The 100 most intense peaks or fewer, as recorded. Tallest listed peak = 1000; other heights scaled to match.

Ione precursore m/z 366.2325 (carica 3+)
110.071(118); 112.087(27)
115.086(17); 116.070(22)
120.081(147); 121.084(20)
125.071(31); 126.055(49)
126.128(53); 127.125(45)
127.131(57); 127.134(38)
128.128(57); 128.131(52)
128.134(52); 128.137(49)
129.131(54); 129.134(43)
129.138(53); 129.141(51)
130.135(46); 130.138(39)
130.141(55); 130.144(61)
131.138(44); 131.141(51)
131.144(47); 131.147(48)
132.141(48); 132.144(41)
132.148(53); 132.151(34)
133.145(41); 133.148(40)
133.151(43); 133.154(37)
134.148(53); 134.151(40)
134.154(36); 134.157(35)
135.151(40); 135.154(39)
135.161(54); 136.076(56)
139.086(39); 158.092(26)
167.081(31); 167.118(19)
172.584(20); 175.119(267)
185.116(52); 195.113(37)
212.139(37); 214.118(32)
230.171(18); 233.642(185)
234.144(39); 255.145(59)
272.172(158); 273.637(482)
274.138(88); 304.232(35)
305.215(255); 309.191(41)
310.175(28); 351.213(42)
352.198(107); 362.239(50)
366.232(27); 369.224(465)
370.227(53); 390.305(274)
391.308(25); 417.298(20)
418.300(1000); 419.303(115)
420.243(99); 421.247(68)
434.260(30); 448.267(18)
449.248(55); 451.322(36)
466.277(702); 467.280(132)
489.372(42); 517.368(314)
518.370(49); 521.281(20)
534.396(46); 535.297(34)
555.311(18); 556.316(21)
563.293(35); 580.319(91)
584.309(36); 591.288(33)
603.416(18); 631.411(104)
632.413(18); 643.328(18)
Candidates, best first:
#1 [TMTpro]-LVNPPPR: firm
PTMs: a TMTpro tag on the N-terminus
Molecular formula: C44[13C]7H86N12[15N]2O12
Calculated monoisotopic mass: 1095.6725 Da
Share of listed intensity explained: 78%
Cleavages seen: 6 of 6
Protein match: Poly(A) polymerase alpha (PAPOLA, P51003)
Neutral mass: 1095.676 Da
Residues the ladder does not order: none
Assignments:
| m/z | ion |
|---|---|
| 418.30 | b(1) |
| 466.28 | y(4) |
| 369.22 | y(3) |
| 517.37 | b(2) |
| 390.31 | a(1) |
| 175.12 | y(1) |
| 305.22 | tag ion |
| 233.64 | y(4)(2+) |
| 272.17 | y(2) |
| 467.28 | y(4) isotope |
| 419.30 | b(1) isotope |
| 352.20 | y(3)-NH3 |
| 631.41 | b(3) |
| 580.32 | y(5) |
| 130.14 | reporter |
| 255.15 | y(2)-NH3 |
| 128.13 | reporter |
| 127.13 | reporter |
| 130.14 | reporter |
| 449.25 | y(4)-NH3 |
| 135.16 | reporter |
| 129.13 | reporter |
| 134.15 | reporter |
| 126.13 | reporter |
| 370.23 | y(3) isotope |
| 129.14 | reporter |
| 132.15 | reporter |
| 185.12 | y(3)(2+) |
| 128.13 | reporter |
| 128.13 | reporter |
| 129.14 | reporter |
| 131.14 | reporter |
| 128.14 | reporter |
| 518.37 | b(2) isotope |
| 131.15 | reporter |
| 132.14 | reporter |
| 131.14 | reporter |
| 130.14 | reporter |
| 127.13 | reporter |
| 131.14 | reporter |
| 133.15 | reporter |
| 129.13 | reporter |
| 489.37 | a(2) |
| 351.21 | y(3)-H2O |
| 133.15 | reporter |
| 132.14 | reporter |
| 133.15 | reporter |
| 134.15 | reporter |
| 135.15 | reporter |
| 130.14 | reporter |
| 234.14 | y(4)(2+) isotope |
| 135.15 | reporter |
| 127.13 | reporter |
| 195.11 | int(PP) |
| 133.15 | reporter |
| 134.15 | reporter |
| 563.29 | y(5)-NH3 |
| 134.16 | reporter |
| 132.15 | reporter |
| 214.12 | int(VN) |
| 112.09 | immonium R-NH3 |
| 366.23 | prec(3+) |
| 158.09 | y(1)-NH3 |
| 391.31 | a(1) isotope |
| 167.12 | int(PP-CO) |
| 632.41 | b(3) isotope |
| 603.42 | a(3) |
| 448.27 | y(4)-H2O |

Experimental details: The sample was sourced from Homo sapiens. Conditions of this sample: material: cells. Proteins were cut into peptides with trypsin. Ions fragmented via HCD.